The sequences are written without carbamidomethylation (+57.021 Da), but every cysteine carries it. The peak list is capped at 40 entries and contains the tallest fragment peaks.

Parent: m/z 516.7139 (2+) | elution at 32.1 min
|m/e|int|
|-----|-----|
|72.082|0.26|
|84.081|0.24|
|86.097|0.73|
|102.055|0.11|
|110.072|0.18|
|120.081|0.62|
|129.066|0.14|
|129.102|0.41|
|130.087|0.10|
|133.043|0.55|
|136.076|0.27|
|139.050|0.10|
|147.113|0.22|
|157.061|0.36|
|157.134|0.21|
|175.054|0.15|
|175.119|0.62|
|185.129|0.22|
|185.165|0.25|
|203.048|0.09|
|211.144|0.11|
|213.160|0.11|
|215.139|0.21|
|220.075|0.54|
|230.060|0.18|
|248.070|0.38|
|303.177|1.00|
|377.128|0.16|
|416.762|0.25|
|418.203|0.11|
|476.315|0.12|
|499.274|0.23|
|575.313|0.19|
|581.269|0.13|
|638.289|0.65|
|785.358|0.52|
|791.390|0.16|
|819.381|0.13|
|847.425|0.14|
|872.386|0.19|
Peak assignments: 175.119: y1; 303.177: y2; 418.203: y3; 581.269: y4; 638.289: y5; 785.358: y6; 872.386: y7; 248.070: b2; 230.060: b2-18; 377.128: b3-18; 133.043: a1; 220.075: a2; 120.081: Imm-F; 136.076: Imm-Y
Candidate: CSFGYDQR
ID confidence: 0.99
PTMs: only the fixed ones | Error: +0.2 ppm | Share of listed intensity explained: 52% | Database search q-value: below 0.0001 | Protein match: Inositol 2-dehydrogenase (Esi_0249_0030, D7FTB5)

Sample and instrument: In terms of species, the sample is from Ectocarpus siliculosus. Recorded for this sample: strain: Ec32; material: histones from isolated nuclei; extract: acid-extracted histones, SDS-PAGE gel band, protease digest. Peptides were generated by digestion with trypsin. Instrument used: Q Exactive HF-X. Fragmentation used: HCD.